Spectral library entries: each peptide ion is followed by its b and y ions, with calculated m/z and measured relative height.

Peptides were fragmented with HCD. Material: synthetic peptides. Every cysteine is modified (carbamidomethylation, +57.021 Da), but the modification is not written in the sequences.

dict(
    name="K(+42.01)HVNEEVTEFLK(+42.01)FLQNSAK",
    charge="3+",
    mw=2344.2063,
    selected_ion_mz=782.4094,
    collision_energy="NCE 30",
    peaks=[(147.113,140,"y1"),(218.150,80,"y2"),(305.182,130,"y3"),(308.172,100,"b2"),(390.188,90,"b6²⁺"),(407.240,90,"b3"),(419.225,340,"y4"),(439.722,110,"b7²⁺"),(489.274,180,"y8²⁺"),(490.246,140,"b8²⁺"),(547.283,460,"y5"),(554.767,80,"b9²⁺"),(619.351,30,"y10²⁺"),(628.301,40,"b10²⁺"),(650.326,110,"b5"),(660.367,559,"y6"),(769.896,40,"b12²⁺"),(779.368,360,"b6"),(807.436,999,"y7"),(878.437,380,"b7"),(977.541,619,"y8"),(1090.625,270,"y9"),(1108.527,380,"b9"),(1237.694,140,"y10"),(1255.595,220,"b10"),(1368.679,190,"b11")]
)

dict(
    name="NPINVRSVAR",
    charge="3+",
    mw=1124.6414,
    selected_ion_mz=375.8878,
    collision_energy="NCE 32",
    peaks=[(175.119,240,"y1"),(212.103,10,"b2"),(246.156,340,"y2"),(294.682,150,"y5²⁺"),(325.187,30,"b3"),(344.217,250,"y6²⁺"),(345.224,60,"y3"),(401.238,999,"y7²⁺"),(432.257,240,"y4"),(457.780,849,"y8²⁺"),(506.307,360,"y9²⁺")]
)

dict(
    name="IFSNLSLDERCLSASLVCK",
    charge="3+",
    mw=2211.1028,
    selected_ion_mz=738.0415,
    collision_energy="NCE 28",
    peaks=[(147.113,40,"y1"),(261.160,210,"b2"),(307.143,80,"y2"),(348.192,40,"b3"),(406.212,20,"y3"),(462.235,20,"b4"),(575.319,20,"b5"),(597.310,20,"y10²⁺"),(606.328,30,"y5"),(661.831,100,"y11²⁺"),(662.351,120,"b6"),(668.322,10,"b11²⁺"),(677.365,20,"y6"),(719.345,60,"y12²⁺"),(764.397,50,"y7"),(775.887,80,"y13²⁺"),(819.403,370,"y14²⁺"),(875.945,130,"y15²⁺"),(932.966,140,"y16²⁺"),(976.482,999,"y17²⁺"),(1050.017,240,"y18²⁺")]
)

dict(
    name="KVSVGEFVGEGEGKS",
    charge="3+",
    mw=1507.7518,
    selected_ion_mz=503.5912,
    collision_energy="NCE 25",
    peaks=[(106.050,50,"y1"),(234.145,20,"y2"),(291.166,80,"y3"),(300.671,10,"b6²⁺"),(303.640,10,"y6²⁺"),(332.151,100,"y7²⁺"),(374.205,100,"b7²⁺"),(381.685,120,"y8²⁺"),(414.271,30,"b4"),(420.209,30,"y4"),(423.740,80,"b8²⁺"),(452.250,20,"b9²⁺"),(455.219,40,"y9²⁺"),(471.293,20,"b5"),(477.230,340,"y5"),(516.772,20,"b10²⁺"),(600.335,320,"b6"),(606.273,130,"y6"),(663.294,999,"y7"),(702.362,20,"b14²⁺"),(747.404,829,"b7"),(762.363,120,"y8"),(846.472,160,"b8"),(903.493,50,"b9"),(909.431,20,"y9"),(1032.536,10,"b10")]
)